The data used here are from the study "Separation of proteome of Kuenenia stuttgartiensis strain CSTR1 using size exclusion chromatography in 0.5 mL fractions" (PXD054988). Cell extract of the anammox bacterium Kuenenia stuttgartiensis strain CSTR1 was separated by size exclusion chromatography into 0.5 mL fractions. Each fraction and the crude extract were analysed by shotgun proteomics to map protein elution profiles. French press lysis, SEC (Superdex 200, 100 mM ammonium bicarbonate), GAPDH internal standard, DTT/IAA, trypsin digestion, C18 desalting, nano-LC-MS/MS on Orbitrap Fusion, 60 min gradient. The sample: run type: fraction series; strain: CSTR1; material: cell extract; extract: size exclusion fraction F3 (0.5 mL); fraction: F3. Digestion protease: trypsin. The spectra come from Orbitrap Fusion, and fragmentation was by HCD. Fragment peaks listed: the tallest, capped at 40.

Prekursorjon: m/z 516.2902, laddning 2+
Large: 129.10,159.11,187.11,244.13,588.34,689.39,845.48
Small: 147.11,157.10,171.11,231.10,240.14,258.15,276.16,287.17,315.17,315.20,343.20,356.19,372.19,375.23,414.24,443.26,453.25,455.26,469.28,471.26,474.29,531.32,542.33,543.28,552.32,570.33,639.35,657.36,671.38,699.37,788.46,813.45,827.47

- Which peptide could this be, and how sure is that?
  SVGVTGGVVEK (0.99)

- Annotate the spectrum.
  129.10 is y1-18, 147.11 is y1, 157.10 is int. VG, 159.11 is a2, 187.11 is b2, 244.13 is b3, 258.15 is y2-18, 276.16 is y2, 315.17 is int. GVTG, 315.20 is a4, 343.20 is b4, 375.23 is y3, 414.24 is y9-18^2, 474.29 is y4, 531.32 is y5, 570.33 is y6-18, 588.34 is y6, 639.35 is b8-18, 657.36 is b8, 671.38 is y7-18, 689.39 is y7, 788.46 is y8, 827.47 is y9-18, 845.48 is y9